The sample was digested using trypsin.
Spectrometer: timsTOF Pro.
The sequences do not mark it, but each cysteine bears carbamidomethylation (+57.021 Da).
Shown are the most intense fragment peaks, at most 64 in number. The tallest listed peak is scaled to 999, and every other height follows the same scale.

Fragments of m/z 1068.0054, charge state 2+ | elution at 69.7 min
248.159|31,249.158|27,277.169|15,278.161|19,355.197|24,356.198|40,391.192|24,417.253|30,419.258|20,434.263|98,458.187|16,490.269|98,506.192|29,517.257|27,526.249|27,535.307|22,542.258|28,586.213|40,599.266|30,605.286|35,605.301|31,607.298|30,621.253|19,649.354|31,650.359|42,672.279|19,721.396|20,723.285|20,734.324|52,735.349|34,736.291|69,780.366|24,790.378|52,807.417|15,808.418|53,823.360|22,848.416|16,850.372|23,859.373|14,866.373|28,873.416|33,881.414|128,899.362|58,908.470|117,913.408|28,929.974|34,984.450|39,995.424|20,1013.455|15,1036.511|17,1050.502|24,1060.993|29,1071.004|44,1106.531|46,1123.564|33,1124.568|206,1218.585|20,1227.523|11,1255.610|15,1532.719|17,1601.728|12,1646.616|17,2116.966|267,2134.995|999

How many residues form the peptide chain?
19 amino acid residues.

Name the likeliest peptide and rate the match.
1) YINVDEFMSQTSANTSVTK 99%

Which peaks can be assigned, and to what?
248.159 y2+
249.158 a2+
391.192 b3+
434.263 y4+
458.187 internal NVDE
490.269 b4+
535.307 y5+
605.286 b5+
649.354 y6+
734.324 b6+
790.378 y8-NH3+
807.417 y8+
823.360 y15++
881.414 b7+
908.470 y9+
995.424 b8-NH3+
1036.511 y10+
1106.531 y11-NH3+
1123.564 y11+
1227.523 b10+
2134.995 p+